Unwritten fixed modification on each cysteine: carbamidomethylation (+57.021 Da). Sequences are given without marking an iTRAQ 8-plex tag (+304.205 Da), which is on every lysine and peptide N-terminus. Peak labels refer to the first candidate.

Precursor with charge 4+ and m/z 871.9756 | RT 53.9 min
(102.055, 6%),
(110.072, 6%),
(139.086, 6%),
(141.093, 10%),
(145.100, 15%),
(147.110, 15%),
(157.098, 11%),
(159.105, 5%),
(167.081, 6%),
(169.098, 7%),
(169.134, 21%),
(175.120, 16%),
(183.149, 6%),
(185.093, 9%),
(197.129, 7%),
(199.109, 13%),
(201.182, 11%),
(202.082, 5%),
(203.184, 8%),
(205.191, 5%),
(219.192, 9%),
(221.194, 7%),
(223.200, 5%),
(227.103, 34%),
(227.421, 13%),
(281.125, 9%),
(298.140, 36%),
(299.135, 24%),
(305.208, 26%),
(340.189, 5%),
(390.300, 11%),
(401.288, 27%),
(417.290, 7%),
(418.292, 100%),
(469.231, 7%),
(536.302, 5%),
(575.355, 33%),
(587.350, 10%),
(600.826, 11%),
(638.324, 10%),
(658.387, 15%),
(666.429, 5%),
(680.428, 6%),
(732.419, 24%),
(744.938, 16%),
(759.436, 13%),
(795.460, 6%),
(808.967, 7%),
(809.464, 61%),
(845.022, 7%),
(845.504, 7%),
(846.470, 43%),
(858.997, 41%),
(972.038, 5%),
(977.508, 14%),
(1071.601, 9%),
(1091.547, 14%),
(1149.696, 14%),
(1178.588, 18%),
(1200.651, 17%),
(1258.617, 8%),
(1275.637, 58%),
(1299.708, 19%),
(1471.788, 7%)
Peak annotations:
- y1 +R, 175.120
- y3 +LL, 401.288
- y5 +AD, 587.350
- y6 +A, 658.387
- y7 +T, 759.436
- y8 +S, 846.470
- y9 +M, 977.508
- y10 +N, 1091.547
- y11 +S, 1178.588
- y12 +P, 1275.637
- y12(2+), 638.324
- b1 +I, 418.292
- b5, 1149.696
- b5(2+), 575.355
- b7(2+) +PL, 680.428
- b8(2+) +E, 744.938
- b9(2+) +E, 809.464
- b10(2+) +V, 858.997
- b12(2+) +PE, 972.038
- y12-NH3, 1258.617
- a1, 390.300
- internal-PS-CO, 157.098
- internal-PS-H2O, 167.081
- internal-AP, 169.098
- internal-VP-CO, 169.134
- internal-PS, 185.093
- internal-VP, 197.129
- internal-PE-CO, 199.109
- internal-SN, 202.082
- internal-PE, 227.103
- internal-PSN-H2O, 281.125
- internal-PEA, 298.140
- internal-PSN, 299.135
- internal-PLE, 340.189
- internal-PLEE, 469.231
- internal-PSKD, 732.419
- imm. E, 102.055
Best candidate: IPSKDPLEEVPEAPVPSNMSTAADLLR (prob. 0.99)
Calculated monoisotopic mass: 3483.8744 Da
Mass error: -0.3 ppm
Intensity explained: 75%
Bond coverage: 17 of 26
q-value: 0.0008
Protein match: Tensin-2 (TNS2, A0A452DSA4)
Position in protein: 1245-1271
Measured neutral mass: 3483.873 Da
Residues the ladder does not order: P2-D5, P6-L7, P11-E12, A13-V15, A23-D24

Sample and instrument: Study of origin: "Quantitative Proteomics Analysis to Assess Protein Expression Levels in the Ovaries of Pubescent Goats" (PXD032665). The sample material stems from Capra hircus. Sample details: strain: Anhui white goat; material: ovary; itraq mix: prepubertal and pubertal ovaries. The protease used was trypsin. Note that the instrument was Q Exactive HF.